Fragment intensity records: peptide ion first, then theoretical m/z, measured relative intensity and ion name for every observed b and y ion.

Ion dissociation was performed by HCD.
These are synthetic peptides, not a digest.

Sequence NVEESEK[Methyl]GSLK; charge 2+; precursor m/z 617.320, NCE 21
	147.113 / 35 "y1"
	214.119 / 60 "b2"
	260.197 / 14 "y2"
	343.161 / 16 "b3"
	446.243 / 8 "y8++"
	472.204 / 14 "b4"
	510.764 / 82 "y9++"
	546.361 / 42 "y5"
	560.298 / 18 "y10++"
	688.278 / 16 "b6"
	762.436 / 29 "y7"
	891.478 / 33 "y8"
	974.443 / 19 "b9"
	1020.521 / 100 "y9"
	1087.527 / 43 "b10"

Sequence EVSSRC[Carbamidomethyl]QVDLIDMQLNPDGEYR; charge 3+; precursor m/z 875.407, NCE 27
	175.119 / 8 "y1"
	229.118 / 15 "b2"
	338.182 / 10 "y2"
	524.246 / 28 "y4"
	531.238 / 12 "b9++"
	587.780 / 21 "b10++"
	644.322 / 8 "b11++"
	701.835 / 22 "b12++"
	736.326 / 100 "y6"
	847.373 / 8 "b7"
	850.369 / 64 "y7"
	887.927 / 9 "b15++"
	946.441 / 21 "b8"
	963.453 / 52 "y8"
	1061.468 / 26 "b9"
	1091.512 / 25 "y9"
	1174.552 / 37 "b10"
	1222.552 / 12 "y10"
	1287.636 / 25 "b11"
	1337.579 / 30 "y11"
	1402.663 / 24 "b12"
	1533.704 / 11 "b13"

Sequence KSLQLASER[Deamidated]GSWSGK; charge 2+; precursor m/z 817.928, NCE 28
	147.113 / 9 "y1"
	204.134 / 33 "y2"
	216.134 / 10 "b2"
	291.166 / 55 "y3"
	329.218 / 10 "b3"
	457.277 / 14 "b4"
	477.246 / 23 "y4"
	564.278 / 15 "y5"
	570.361 / 35 "b5"
	621.299 / 100 "y6"
	641.398 / 37 "b6"
	728.430 / 10 "b7"
	857.473 / 15 "b8"
	907.427 / 6 "y8"
	994.459 / 51 "y9"
	1065.496 / 62 "y10"
	1158.611 / 10 "b11"
	1178.580 / 39 "y11"
	1306.639 / 16 "y12"
	1344.691 / 5 "b12"
	1419.723 / 9 "y13"
	1431.723 / 6 "b13"
	1506.755 / 16 "y14"

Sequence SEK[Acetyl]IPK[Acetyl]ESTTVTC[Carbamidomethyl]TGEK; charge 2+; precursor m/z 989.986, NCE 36
	147.113 / 2 "y1"
	217.082 / 6 "b2"
	333.177 / 2 "y3"
	387.187 / 100 "b3"
	434.225 / 6 "y4"
	594.255 / 11 "y5"
	695.303 / 24 "y6"
	740.353 / 9 "y13++"
	794.371 / 10 "y7"
	895.419 / 8 "y8"
	996.467 / 8 "y9"
	1083.499 / 16 "y10"
	1212.541 / 14 "y11"
	1382.647 / 2 "y12"
	1479.700 / 29 "y13"

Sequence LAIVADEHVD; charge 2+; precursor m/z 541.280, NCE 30
	134.045 / 3 "y1"
	185.128 / 76 "b2"
	233.113 / 2 "y2"
	298.213 / 46 "b3"
	370.172 / 22 "y3"
	392.677 / 4 "y7++"
	397.281 / 7 "b4"
	449.219 / 9 "y8++"
	499.215 / 16 "y4"
	614.242 / 18 "y5"
	685.279 / 100 "y6"
	784.347 / 86 "y7"
	897.431 / 45 "y8"
	968.468 / 19 "y9"

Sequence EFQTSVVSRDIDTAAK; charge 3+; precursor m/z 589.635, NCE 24
	147.113 / 3 "y1"
	277.118 / 4 "b2"
	390.235 / 6 "y4"
	405.177 / 3 "b3"
	445.241 / 3 "y8++"
	488.757 / 16 "y9++"
	505.262 / 3 "y5"
	538.291 / 37 "y10++"
	587.825 / 29 "y11++"
	631.341 / 59 "y12++"
	681.865 / 100 "y13++"
	733.373 / 2 "y7"
	745.894 / 46 "y14++"
	810.897 / 1 "b15++"
	819.428 / 3 "y15++"

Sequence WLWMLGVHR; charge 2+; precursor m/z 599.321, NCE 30
	175.119 / 12 "y1"
	300.171 / 27 "b2"
	312.178 / 6 "y2"
	411.246 / 2 "y3"
	449.739 / 16 "y7++"
	468.268 / 26 "y4"
	486.250 / 12 "b3"
	506.281 / 5 "y8++"
	581.352 / 30 "y5"
	617.290 / 2 "b4"
	712.392 / 34 "y6"
	898.472 / 100 "y7"
	1011.556 / 12 "y8"

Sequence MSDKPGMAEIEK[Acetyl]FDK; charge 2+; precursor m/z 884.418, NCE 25
	147.113 / 5 "y1"
	262.140 / 6 "y2"
	334.107 / 7 "b3"
	409.208 / 5 "y3"
	462.202 / 20 "b4"
	579.314 / 3 "y4"
	653.821 / 3 "y11++"
	708.356 / 2 "y5"
	717.869 / 24 "y12++"
	747.316 / 6 "b7"
	775.382 / 6 "y13++"
	811.365 / 2 "b14++"
	818.898 / 6 "y14++"
	821.440 / 5 "y6"
	950.483 / 6 "y7"
	1021.520 / 10 "y8"
	1060.480 / 3 "b10"
	1189.523 / 3 "b11"
	1209.582 / 7 "y10"
	1306.635 / 100 "y11"
	1359.628 / 3 "b12"
	1621.724 / 3 "b14"

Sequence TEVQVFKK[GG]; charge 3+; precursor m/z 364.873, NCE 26
	231.098 / 100 "b2"
	261.156 / 15 "y1"
	330.166 / 12 "b3"
	382.227 / 2 "y5++"
	389.251 / 23 "y2"
	458.225 / 11 "b4"
	536.319 / 34 "y3"
	557.293 / 3 "b5"
	635.388 / 44 "y4"
	763.446 / 12 "y5"

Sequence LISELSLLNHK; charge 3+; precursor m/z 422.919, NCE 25
	147.113 / 3 "y1"
	227.175 / 15 "b2"
	284.172 / 5 "y2"
	312.695 / 2 "y5++"
	314.207 / 1 "b3"
	356.211 / 4 "y6++"
	398.215 / 10 "y3"
	412.753 / 20 "y7++"
	443.250 / 3 "b4"
	477.274 / 6 "y8++"
	511.299 / 20 "y4"
	520.790 / 100 "y9++"
	577.332 / 22 "y10++"
	624.383 / 14 "y5"
	643.366 / 2 "b6"
	711.415 / 40 "y6"
	824.499 / 25 "y7"
	953.541 / 4 "y8"
	1040.573 / 4 "y9"